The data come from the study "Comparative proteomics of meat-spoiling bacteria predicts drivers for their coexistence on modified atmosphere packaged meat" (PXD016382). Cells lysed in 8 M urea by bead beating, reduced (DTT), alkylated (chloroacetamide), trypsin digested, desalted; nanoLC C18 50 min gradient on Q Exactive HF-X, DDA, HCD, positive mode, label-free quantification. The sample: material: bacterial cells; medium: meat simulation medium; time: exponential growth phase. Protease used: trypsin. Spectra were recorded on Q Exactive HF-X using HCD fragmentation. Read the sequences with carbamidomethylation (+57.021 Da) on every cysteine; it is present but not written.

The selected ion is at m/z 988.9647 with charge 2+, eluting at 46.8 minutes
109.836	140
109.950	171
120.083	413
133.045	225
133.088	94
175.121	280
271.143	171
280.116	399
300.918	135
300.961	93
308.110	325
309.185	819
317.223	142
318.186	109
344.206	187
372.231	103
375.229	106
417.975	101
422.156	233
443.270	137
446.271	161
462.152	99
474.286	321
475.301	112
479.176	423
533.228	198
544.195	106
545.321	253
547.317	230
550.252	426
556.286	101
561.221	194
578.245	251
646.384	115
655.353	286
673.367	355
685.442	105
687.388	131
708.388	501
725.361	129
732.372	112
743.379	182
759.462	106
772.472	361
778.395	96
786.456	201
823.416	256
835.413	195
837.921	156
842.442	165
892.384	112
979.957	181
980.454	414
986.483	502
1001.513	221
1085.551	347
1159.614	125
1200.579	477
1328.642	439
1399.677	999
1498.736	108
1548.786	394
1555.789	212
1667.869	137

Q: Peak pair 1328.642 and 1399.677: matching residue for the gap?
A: They sit 71.035 apart, and that matches alanine (A) (residue mass 71.037).

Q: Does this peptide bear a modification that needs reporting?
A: No, none.

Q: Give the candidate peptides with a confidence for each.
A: CFNGVAQDVYDYAGGGKR
Confidence: 99%

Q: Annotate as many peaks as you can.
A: 175.121 (y1), 474.286 (y5), 545.321 (y6), 708.388 (y7), 823.416 (y8), 986.483 (y9), 1085.551 (y10), 1200.579 (y11), 1328.642 (y12), 1399.677 (y13), 1498.736 (y14), 778.395 (y15++), 835.413 (y16++), 308.110 (b2), 422.156 (b3), 479.176 (b4), 578.245 (b5), 462.152 (b4-NH3), 561.221 (b5-NH3), 133.045 (a1), 280.116 (a2), 550.252 (a5), 979.957 (precursor-H2O++), 980.454 (precursor-NH3++), 271.143 (int. NGV), 120.083 (imm. F)

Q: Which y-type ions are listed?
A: y1, y5, y6, y7, y8, y9, y10, y11, y12, y13, y14, y15 and y16.

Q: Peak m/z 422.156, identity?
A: The signal at m/z 422.156 corresponds to b3, namely the first 3 residues (CFN), charge 1+.